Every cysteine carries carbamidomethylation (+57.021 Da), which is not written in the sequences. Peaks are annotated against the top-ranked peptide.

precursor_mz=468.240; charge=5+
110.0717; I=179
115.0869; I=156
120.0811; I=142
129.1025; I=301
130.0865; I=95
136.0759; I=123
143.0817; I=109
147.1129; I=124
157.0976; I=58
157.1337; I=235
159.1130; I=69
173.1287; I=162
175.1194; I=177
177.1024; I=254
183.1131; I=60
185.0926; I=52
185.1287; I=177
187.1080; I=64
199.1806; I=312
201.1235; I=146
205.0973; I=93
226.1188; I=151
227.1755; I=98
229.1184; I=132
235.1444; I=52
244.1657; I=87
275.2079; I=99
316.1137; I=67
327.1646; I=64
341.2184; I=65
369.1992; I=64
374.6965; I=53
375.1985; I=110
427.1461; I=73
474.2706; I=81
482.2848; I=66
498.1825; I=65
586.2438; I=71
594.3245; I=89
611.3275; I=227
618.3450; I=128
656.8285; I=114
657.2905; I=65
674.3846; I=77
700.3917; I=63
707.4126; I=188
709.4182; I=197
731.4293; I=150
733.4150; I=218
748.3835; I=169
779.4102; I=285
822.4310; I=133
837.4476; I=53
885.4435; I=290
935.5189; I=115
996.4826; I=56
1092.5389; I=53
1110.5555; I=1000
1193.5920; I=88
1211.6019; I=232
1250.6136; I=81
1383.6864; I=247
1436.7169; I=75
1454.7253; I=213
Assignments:
* 1110.5555 = y9
* 199.1806 = int LL-CO
* 885.4435 = y7
* 1383.6864 = y12
* 157.1337 = int AL-CO
* 1211.6019 = y10
* 611.3275 = y5
* 1454.7253 = y13
* 110.0717 = immonium H
* 175.1194 = y1
* 185.1287 = int AL
* 748.3835 = y6
* 115.0869 = int AA-CO
* 226.1188 = int PQ
* 656.8285 = y11²⁺
* 375.1985 = y3
* 143.0817 = int AA
* 227.1755 = int LL
* 1193.5920 = y10-H2O
* 474.2706 = y4
* 1436.7169 = y13-H2O
* 427.1461 = b4-NH3
* 586.2438 = b6
* 316.1137 = int DEA
* 498.1825 = b5-NH3
* 657.2905 = b7
* 327.1646 = int TPQ
* 996.4826 = y8-NH3
* 1092.5389 = y9-H2O
* 374.6965 = y6²⁺
Candidate: QDEAAAALLAATTPQHHHVAER 0.99
Modified residues: none; Elemental formula: C99H157N33O33; Monoisotopic mass: 2336.1622 Da; Explained intensity: 55%; Bond coverage: 13 of 21; Measured neutral mass: 2336.164 Da; Order not shown by the fragments: Q1-A6, P14-Q15, A20-E21

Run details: The study covers Spodoptera frugiperda and Trichoplusia ni. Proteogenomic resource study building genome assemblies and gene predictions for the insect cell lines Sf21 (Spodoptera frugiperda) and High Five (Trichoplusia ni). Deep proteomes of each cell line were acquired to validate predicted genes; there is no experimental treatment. Conditions of this sample: strain: Sf21; material: cells; extract: tryptic peptides, high pH reversed-phase prefractionated; method: MaxQuant Andromeda peak list, HCD FTMS. Proteolytic enzyme: trypsin. These are deconvoluted peaks, so an ion of higher charge, the precursor included, can appear at its 1+ m/z.